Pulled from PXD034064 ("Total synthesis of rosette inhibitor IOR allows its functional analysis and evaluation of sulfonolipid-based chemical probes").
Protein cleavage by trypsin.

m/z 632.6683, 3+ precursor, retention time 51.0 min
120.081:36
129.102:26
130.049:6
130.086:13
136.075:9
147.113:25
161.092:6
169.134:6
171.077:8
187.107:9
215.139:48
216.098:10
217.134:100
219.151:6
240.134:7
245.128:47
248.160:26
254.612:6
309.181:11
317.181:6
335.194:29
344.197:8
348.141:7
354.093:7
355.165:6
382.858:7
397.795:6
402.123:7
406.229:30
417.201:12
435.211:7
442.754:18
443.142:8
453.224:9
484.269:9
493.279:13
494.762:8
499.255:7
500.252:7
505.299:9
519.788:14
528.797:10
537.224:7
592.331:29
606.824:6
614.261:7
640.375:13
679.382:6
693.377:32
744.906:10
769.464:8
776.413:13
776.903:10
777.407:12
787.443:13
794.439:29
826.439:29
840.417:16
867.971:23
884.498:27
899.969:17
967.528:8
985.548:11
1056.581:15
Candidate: PFVVRAVDTAM[+15.9949]TSVASTK
Probability: 0.99
Mods: oxidation on M11 | Chemical formula: C82H138N22O27S | Intensity explained: 73% | Bonds covered: 14 of 17 | Termini: one end was not made by the enzyme
Identified fragments:
- 147.11: y1
- 248.16: y2
- 335.19: y3
- 406.23: y4
- 505.30: y5
- 592.33: y6
- 693.38: y7
- 840.42: y8
- 776.90: y15^2+
- 826.44: y16^2+
- 899.97: y17^2+
- 245.13: b2
- 344.20: b3
- 769.46: b7
- 884.50: b8
- 442.75: b8^2+
- 985.55: b9
- 493.28: b9^2+
- 1056.58: b10
- 528.80: b10^2+
- 129.10: y1-H2O
- 130.09: y1-NH3
- 317.18: y3-H2O
- 776.41: y8-CH4SO
- 744.91: y15-CH4SO^2+
- 794.44: y16-CH4SO^2+
- 867.97: y17-CH4SO^2+
- 967.53: b9-H2O
- 484.27: b9-H2O^2+
- 519.79: b10-H2O^2+
- 217.13: a2
- 187.11: internal SV
- 120.08: imm. F
- 777.41: y15^2+ iso1